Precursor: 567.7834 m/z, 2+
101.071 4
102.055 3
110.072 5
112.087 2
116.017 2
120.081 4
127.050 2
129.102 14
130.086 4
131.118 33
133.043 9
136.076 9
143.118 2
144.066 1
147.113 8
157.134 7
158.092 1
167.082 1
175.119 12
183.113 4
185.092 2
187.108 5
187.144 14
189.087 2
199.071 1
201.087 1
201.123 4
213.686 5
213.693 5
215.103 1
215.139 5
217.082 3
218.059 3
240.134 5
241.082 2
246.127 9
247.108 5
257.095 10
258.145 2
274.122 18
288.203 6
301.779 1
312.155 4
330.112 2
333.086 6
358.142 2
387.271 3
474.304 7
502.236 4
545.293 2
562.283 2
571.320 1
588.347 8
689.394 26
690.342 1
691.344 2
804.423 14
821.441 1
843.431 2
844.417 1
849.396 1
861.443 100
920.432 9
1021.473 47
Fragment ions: y1 175.12 | y2 288.20 | y3 387.27 | y4 474.30 | y5 588.35 | y6 689.39 | y7 804.42 | y8 861.44 | y9 1021.47 | b2 274.12 | y1-NH3 158.09 | y5-NH3 571.32 | y8-H2O 843.43 | y8-NH3 844.42 | y9-H2O^2 502.24 | a2 246.13 | internal-SV 187.11 | internal-DT-CO 189.09 | internal-DT-H2O 199.07 | internal-DT 217.08 | internal-C(cam)G 218.06 | internal-C(cam)GD 333.09 | Imm-R-NH3 112.09 | Imm-C(cam) 133.04
Best match: IC(cam)GDTNSVLR
How sure: 0.99
Other contenders: none found
Modifications: carbamidomethylation on C2
Precursor error: +2.1 ppm
Intensity explained: 60%
Backbone bonds with an ion: 9 of 9

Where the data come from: The sample originates from Nicotiana benthamiana. The protein sample was treated with trypsin for digestion. These are deconvoluted peaks, so an ion of higher charge, the precursor included, can appear at its 1+ m/z.